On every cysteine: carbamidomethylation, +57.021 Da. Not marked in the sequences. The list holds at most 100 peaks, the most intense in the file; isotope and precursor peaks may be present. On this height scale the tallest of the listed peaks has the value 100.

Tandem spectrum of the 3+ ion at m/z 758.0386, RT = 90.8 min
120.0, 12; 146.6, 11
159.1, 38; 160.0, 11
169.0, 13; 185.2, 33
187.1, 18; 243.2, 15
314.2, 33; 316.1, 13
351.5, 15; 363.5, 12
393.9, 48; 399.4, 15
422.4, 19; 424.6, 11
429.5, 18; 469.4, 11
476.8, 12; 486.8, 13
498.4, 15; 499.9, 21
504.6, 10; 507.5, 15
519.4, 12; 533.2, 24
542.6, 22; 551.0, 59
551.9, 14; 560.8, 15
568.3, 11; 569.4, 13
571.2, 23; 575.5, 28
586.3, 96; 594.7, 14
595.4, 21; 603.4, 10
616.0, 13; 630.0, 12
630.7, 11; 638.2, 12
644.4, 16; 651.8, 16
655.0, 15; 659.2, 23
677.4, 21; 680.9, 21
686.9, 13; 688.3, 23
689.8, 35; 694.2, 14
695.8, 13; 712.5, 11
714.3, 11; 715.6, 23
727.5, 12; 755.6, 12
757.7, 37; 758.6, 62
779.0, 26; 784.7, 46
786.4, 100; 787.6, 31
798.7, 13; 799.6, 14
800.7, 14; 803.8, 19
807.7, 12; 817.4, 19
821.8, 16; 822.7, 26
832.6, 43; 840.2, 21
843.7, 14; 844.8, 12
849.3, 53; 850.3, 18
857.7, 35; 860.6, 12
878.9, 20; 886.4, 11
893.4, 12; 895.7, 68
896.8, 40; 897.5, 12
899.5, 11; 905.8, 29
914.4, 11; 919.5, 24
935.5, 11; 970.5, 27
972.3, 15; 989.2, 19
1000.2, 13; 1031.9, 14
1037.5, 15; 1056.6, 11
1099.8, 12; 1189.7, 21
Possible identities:
1) SPEWN(+0.98)SDTVTAILAPEGVDAAK	0.85
2) other	0.15
Modifications: deamidation on N5; Elemental formula: C99H154N24O37; Calculated mass: 2271.0907 Da; Cleavages seen: 7 of 21; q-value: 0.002; Observed mass: 2271.094 Da; Order taken from the database: S1-P2, W4-D7, T8-A11, P15-K22
Fragment annotation: 159.1 imm(W) | 185.2 b2 | 314.2 b3 | 393.9 y8^2 | 542.6 y11^2 | 586.3 b11-18^2 | 595.4 b11^2 | 651.8 b12^2 | 786.4 y8 | 817.4 b7 | 857.7 y9 | 970.5 y10

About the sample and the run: Sample from Methylorubrum extorquens PA1. Conditions of this sample: strain: PA1; material: bacterial cells. The protein sample was treated with trypsin for digestion. Measured on Orbitrap Fusion (HCD). MS2 resolution: low (0.5 m/z tolerance).